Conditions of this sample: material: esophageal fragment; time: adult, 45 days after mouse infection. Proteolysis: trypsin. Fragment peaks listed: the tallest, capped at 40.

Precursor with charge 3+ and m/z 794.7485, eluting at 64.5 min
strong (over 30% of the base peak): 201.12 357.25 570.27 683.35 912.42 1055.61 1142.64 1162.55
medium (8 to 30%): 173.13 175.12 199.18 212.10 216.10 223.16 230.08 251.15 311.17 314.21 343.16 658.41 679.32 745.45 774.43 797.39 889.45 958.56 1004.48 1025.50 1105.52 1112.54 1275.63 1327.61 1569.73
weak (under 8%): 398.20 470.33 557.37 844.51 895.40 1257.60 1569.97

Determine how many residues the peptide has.
Number of residues: 22.

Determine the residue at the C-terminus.
Lysine [K].

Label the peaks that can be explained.
357.25 y_3+; 470.33 y_4+; 557.37 y_5+; 658.41 y_6+; 745.45 y_7+; 844.51 y_8+; 958.56 y_9+; 1055.61 y_10+; 1142.64 y_11+; 251.15 b_2+; 212.10 b_4++; 570.27 b_5+; 683.35 b_6+; 797.39 b_7+; 912.42 b_8+; 1025.50 b_9+; 1112.54 b_10+; 895.40 b_8-NH3+; 223.16 a_2+; 173.13 int(LS-CO); 201.12 int(LS); 216.10 int(SQ); 230.08 int(ND); 311.17 int(PNV); 343.16 int(LND); 398.20 int(SPNV)

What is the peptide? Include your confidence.
HLDGFLNDLSQSPNVSTSLPIK
Assignment confidence: very strong, 99%

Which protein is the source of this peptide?
Presequence protease, mitochondrial (A0A3Q0KP01), residues 778 to 799; number of other genes with the same peptide: 1.

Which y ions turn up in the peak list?
y3, y4, y5, y6, y7, y8, y9, y10 and y11.

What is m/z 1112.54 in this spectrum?
Peak m/z 1112.54 -> b_10+: the first 10 residues (HLDGFLNDLS), charge 1+.